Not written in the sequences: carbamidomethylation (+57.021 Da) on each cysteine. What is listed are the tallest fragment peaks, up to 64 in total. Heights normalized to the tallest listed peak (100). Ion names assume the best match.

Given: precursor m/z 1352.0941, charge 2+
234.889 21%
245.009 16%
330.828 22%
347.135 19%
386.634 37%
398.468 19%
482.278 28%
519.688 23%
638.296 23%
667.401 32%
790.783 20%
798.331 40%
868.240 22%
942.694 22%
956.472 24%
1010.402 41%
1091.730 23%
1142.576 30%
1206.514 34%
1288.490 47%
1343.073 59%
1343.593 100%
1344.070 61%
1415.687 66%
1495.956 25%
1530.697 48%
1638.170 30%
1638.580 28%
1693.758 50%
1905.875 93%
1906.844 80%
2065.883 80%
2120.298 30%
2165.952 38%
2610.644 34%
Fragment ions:
y4	482.28
y6	667.40
y8	956.47
y10	1142.58
y12	1415.69
y13	1530.70
y14	1693.76
y16	1905.88
y17	2065.88
y20^2	1206.51
b5	638.30
b6	798.33
b8	1010.40
b10	1288.49
precursor-H2O^2	1343.07
precursor-NH3^2	1343.59
int CSV	347.14
Sequences that fit:
  YKCSVCPDYDLCSVCEGKGLHR, high, 90%
PTMs: only the fixed ones | Molecular formula: C112H175N33O37S4 | Precursor mass error: +1.0 ppm | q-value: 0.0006 | Organism: Homo sapiens

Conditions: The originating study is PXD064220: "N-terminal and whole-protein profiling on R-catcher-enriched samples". Source organism: Homo sapiens. Cleavage enzyme: trypsin. Data were collected with HCD fragmentation on Q Exactive.